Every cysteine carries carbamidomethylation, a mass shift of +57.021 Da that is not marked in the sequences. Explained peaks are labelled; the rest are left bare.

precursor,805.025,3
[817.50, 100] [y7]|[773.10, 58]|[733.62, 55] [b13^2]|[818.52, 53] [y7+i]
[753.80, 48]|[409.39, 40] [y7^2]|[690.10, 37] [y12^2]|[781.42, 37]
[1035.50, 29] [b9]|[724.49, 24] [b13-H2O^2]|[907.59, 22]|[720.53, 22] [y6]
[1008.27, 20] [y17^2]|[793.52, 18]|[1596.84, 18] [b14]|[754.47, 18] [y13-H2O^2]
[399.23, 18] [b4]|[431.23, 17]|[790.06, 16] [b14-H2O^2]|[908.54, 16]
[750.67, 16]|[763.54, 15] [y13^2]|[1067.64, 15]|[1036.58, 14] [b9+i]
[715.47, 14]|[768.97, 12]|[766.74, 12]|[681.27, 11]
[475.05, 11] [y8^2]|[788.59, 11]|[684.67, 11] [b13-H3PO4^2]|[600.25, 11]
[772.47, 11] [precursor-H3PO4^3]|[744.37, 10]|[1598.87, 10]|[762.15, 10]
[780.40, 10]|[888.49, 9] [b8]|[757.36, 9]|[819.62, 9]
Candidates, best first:
  AEPTPS[Phospho]PQFPFADMPPPDTYK (prob. 85%)
  AEPT[Phospho]PSPQFPFADMPPPDTYK (prob. 5%)
Positional isomers that this scan does not fully resolve.
Calculated mass: 2412.0385 Da
Backbone bonds with an ion: 6 of 20
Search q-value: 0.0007
Organism: Mus musculus
Measured neutral mass: 2412.053 Da
Residues whose order the peaks leave open: A1-T4, P5-Q8, P10-D13, P16-K21

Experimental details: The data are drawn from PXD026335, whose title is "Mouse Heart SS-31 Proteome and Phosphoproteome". The sample analysed here came from Mus musculus. The proteins had been digested by trypsin. Fragmented using CID. Fragment m/z values are accurate only to about 0.5.